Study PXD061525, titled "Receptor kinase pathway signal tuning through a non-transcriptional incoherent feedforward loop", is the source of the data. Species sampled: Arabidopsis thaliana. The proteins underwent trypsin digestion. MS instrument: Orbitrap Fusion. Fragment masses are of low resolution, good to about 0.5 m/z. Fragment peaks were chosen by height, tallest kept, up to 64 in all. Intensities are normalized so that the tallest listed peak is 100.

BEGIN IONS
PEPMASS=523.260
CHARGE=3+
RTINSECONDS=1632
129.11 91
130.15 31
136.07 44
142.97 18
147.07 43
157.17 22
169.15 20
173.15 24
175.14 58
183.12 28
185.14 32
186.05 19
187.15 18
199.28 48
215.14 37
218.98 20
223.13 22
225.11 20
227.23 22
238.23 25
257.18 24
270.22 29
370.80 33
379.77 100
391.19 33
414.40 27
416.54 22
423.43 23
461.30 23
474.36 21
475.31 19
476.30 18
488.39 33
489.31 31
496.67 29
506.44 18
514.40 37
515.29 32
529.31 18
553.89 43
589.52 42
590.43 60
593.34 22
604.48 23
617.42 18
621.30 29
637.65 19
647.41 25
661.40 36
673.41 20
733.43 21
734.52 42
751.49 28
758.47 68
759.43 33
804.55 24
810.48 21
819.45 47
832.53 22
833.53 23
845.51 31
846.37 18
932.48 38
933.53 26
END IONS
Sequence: SRDYVHYANAPFK
How sure: almost certain, 99%
PTMs: none; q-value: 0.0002; Order taken from the database: S1-V5
Peak labels: 129.11 -> y1-H2O, 136.07 -> Imm-Y, 147.07 -> y1, 379.77 -> b6^2+, 391.19 -> y3, 461.30 -> b7^2+, 474.36 -> y8^2+, 496.67 -> b8^2+, 553.89 -> b9^2+, 589.52 -> b10^2+, 621.30 -> b5, 637.65 -> b11^2+, 647.41 -> y6, 758.47 -> b6, 759.43 -> b6 M+1, 810.48 -> y7